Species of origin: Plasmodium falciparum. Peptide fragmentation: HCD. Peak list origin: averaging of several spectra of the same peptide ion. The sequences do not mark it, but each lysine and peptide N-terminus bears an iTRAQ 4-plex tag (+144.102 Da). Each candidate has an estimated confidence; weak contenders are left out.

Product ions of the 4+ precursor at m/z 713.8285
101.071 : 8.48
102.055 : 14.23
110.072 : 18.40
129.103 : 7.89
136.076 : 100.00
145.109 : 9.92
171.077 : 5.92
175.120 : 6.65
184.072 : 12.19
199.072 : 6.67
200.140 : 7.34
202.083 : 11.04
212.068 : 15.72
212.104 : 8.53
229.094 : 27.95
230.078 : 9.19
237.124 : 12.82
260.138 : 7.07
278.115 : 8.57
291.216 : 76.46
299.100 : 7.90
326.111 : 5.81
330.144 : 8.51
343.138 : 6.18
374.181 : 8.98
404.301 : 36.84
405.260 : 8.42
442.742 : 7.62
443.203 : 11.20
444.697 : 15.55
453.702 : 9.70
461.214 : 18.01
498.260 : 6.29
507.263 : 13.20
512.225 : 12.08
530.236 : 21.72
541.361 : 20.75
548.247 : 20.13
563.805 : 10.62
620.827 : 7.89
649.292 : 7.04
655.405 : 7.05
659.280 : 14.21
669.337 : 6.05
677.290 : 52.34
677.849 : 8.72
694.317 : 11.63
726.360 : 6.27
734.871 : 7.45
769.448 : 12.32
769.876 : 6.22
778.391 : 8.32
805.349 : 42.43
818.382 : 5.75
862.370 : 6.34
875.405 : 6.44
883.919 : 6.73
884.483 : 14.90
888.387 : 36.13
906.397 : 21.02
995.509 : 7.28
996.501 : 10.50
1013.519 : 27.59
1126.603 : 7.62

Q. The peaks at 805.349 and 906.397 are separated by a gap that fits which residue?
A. Here the gap is 101.048, a match for threonine (T) with its residue mass of 101.048.

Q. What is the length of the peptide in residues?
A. 22 residues.

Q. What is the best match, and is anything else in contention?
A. DNSSEQTYNNSNNNIEDNNHIK - 0.99

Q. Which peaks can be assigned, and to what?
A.
* 101.071 = imm(Q)
* 102.055 = imm(E)
* 110.072 = imm(H)
* 136.076 = imm(Y)
* 145.109 = cleaved tag
* 184.072 = int(NS-H2O)
* 202.083 = int(NS)
* 229.094 = int(NN)
* 230.078 = int(DN)
* 260.138 = b1
* 278.115 = int(YN)
* 291.216 = y1
* 343.138 = int(NNN)
* 374.181 = b2
* 404.301 = y2
* 442.742 = y6++
* 443.203 = b3-H2O
* 461.214 = b3
* 498.260 = y7-H2O++
* 507.263 = y7++
* 530.236 = b4-H2O
* 541.361 = y3
* 548.247 = b4
* 563.805 = y8++
* 620.827 = y9++
* 649.292 = a5
* 655.405 = y4
* 659.280 = b5-H2O
* 669.337 = y10-NH3++
* 677.290 = b5
* 677.849 = y10++
* 726.360 = y11-NH3++
* 734.871 = y11++
* 769.448 = y5
* 769.876 = y12-NH3++
* 778.391 = y12++
* 805.349 = b6
* 883.919 = y14-NH3++
* 884.483 = y6
* 888.387 = b7-H2O
* 906.397 = b7
* 995.509 = y7-H2O
* 996.501 = y7-NH3
* 1013.519 = y7
* 1126.603 = y8

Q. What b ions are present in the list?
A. b1, b2, b3, b4, b5, b6 and b7.

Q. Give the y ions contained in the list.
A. y1, y2, y3, y4, y5, y6, y7, y8, y9, y10, y11 and y12.

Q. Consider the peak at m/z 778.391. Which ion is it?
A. m/z 778.391 is assigned as y12++, that is, the last 12 residues (SNNNIEDNNHIK), charge 2+.